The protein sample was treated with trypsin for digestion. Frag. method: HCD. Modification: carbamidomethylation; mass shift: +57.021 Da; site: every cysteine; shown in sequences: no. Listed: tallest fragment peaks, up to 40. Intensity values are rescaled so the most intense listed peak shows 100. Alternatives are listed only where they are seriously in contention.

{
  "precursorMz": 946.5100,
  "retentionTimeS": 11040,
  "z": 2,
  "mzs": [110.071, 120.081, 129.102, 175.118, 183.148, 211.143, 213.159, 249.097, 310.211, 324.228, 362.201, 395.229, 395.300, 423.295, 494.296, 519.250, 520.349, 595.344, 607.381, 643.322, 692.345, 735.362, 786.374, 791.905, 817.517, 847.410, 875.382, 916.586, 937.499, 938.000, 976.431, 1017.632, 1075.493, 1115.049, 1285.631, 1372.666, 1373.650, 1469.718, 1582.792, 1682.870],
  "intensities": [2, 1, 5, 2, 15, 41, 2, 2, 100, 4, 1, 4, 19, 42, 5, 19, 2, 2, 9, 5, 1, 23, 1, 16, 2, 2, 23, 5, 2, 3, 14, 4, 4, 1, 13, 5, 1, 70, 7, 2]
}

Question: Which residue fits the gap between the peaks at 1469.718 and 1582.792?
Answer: The spacing comes out at 113.074. That corresponds to leucine or isoleucine (L/I), residue mass 113.084.

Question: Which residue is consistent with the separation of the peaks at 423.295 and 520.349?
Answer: Gap 97.054: proline (P), residue mass 97.053.

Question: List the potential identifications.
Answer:
1) PLVLPSPLVTPGSN(+0.98)SQER [high, 98%]

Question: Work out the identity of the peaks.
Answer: 175.118 [y1], 183.148 [a2], 211.143 [b2], 213.159 [internal-LV], 310.211 [b3], 395.229 [internal-LPSP], 395.300 [a4], 423.295 [b4], 494.296 [internal-PSPLV], 519.250 [y4], 520.349 [b5], 595.344 [internal-PSPLVT], 607.381 [b6], 643.322 [y12++], 735.362 [y14++], 791.905 [y15++], 817.517 [b8], 875.382 [y8], 916.586 [b9], 937.499 [parent-H2O++], 938.000 [parent-NH3++], 976.431 [y9], 1017.632 [b10], 1075.493 [y10], 1285.631 [y12], 1372.666 [y13], 1469.718 [y14], 1582.792 [y15]

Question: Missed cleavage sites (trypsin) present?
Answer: None present.

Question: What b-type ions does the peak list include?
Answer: b2, b3, b4, b5, b6, b8, b9 and b10.

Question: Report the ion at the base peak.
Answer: Ion b3 is the peak at m/z 310.211: the first 3 residues (PLV), charge 1+.